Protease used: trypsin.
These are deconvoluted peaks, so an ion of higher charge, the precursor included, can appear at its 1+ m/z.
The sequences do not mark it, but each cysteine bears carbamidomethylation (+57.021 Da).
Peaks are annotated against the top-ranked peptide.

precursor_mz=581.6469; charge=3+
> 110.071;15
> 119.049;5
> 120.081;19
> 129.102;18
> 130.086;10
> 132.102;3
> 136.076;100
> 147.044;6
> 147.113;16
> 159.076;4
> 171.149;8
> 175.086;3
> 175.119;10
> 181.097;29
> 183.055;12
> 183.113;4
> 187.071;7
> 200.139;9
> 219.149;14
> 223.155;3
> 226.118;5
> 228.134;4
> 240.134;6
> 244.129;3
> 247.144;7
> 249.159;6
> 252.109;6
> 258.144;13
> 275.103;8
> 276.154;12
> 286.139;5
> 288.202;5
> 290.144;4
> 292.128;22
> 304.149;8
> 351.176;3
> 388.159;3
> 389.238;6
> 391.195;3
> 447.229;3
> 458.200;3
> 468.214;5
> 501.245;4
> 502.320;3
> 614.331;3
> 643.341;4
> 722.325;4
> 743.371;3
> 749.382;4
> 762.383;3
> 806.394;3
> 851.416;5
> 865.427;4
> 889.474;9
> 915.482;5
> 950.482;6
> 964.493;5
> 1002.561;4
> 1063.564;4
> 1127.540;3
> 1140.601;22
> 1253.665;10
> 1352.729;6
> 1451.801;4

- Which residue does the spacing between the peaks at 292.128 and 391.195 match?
  The gap comes to 99.067. The residue that fits is valine (V), residue mass 99.068.

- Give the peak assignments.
  - imm Y, 136.076
- b2, 292.128
- y1-H2O, 129.102
- y1, 147.113
- imm H, 110.071
- y2-H2O, 258.144
- y2, 276.154
- y1-NH3, 130.086
- y11, 1253.665
- int. QV-CO, 200.139
- y7, 889.474
- b2-NH3, 275.103
- y12, 1352.729
- int. GGH, 252.109
- y3, 389.238
- int. ISHY, 501.245
- y8, 1002.561
- int. QV, 228.134
- y13, 1451.801
- int. VGGH, 351.176
- y4, 502.320
- int. SHY, 388.159
- b3, 391.195

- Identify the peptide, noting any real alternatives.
  YQVVGGHISHYLLEK
ID confidence: firm, 99%

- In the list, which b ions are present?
  b2 and b3.